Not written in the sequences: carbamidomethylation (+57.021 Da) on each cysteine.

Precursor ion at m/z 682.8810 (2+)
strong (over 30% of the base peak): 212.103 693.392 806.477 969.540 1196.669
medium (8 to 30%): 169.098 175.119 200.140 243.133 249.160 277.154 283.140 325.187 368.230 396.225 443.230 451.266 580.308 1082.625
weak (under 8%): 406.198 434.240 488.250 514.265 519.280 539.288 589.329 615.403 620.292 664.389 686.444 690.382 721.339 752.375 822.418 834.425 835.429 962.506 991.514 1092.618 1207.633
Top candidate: APNIYILEYLR
Posterior probability: 99%
Mods: none; Molecular formula: C65H101N15O17; Theoretical neutral mass: 1363.7500 Da; Precursor error: -1.9 ppm; Bond coverage: 8 of 10; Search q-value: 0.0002; Precursor neutral mass: 1363.747 Da; Peptide ends: one end was not made by the enzyme; Residues whose order the peaks leave open: A1-P2, Y9-L10
Fragment assignments: {"b2": 169.10, "y1": 175.12, "internal-PN": 212.10, "internal-LE": 243.13, "internal-IY-28": 249.16, "internal-IY": 277.15, "b3": 283.14, "internal-PNI": 325.19, "a4": 368.23, "b4": 396.23, "internal-LEY": 406.20, "y3-17": 434.24, "y3": 451.27, "internal-PNIY": 488.25, "internal-YILE": 519.28, "y4": 580.31, "y5": 693.39, "y6": 806.48, "y7": 969.54, "y8": 1082.63, "y9": 1196.67}

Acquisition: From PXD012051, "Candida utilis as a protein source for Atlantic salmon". Source species: Salmo salar. The sample: material: blood plasma. Digested with trypsin. Measurements were performed with Q Exactive as the instrument.